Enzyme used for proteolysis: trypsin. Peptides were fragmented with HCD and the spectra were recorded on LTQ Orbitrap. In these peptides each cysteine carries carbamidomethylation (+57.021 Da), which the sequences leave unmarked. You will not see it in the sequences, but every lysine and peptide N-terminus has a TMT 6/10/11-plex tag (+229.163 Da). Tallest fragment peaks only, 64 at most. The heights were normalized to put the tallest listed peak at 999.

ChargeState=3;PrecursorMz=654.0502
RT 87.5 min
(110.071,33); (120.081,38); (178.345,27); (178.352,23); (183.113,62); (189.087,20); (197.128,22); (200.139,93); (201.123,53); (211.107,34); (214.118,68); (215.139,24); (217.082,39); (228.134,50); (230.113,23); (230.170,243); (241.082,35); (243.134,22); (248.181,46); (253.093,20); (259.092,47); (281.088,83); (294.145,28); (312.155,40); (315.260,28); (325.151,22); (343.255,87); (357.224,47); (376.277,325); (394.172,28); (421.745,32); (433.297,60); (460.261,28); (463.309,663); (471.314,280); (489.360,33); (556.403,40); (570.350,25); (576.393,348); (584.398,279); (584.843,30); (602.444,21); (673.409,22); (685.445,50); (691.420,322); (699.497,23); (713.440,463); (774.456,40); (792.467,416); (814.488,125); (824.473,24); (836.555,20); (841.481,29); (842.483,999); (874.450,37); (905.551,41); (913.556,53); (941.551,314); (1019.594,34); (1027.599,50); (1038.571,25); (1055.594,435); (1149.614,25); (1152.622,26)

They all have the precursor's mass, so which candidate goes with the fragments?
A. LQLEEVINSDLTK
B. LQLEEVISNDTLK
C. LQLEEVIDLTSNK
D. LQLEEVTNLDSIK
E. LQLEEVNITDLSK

Option E: LQLEEVNITDLSK. Matches among the b and y ions: 9 for A, 9 for B, 8 for C, 11 for D and 14 for E.

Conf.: 99%
Peak annotations: {"842.48": "b5", "463.31": "y2", "713.44": "b4", "1055.59": "b7", "792.47": "y5", "576.39": "y3", "376.28": "y1", "691.42": "y4", "941.55": "b6", "471.31": "b2", "584.40": "b3", "230.17": "cleaved tag", "814.49": "a5", "200.14": "NI-CO internal", "343.26": "b1", "214.12": "VN internal", "183.11": "LS-H2O internal", "201.12": "LS internal", "913.56": "a6", "1027.60": "a7", "685.45": "a4", "228.13": "NI internal", "259.09": "EE internal", "905.55": "y6", "556.40": "a3", "774.46": "y5-H2O", "217.08": "TD internal", "241.08": "EE-H2O internal", "1019.59": "y7", "315.26": "a1", "1038.57": "b7-NH3", "824.47": "b5-H2O", "215.14": "IT internal", "673.41": "y4-H2O", "243.13": "LE internal", "197.13": "IT-H2O internal", "189.09": "TD-CO internal"}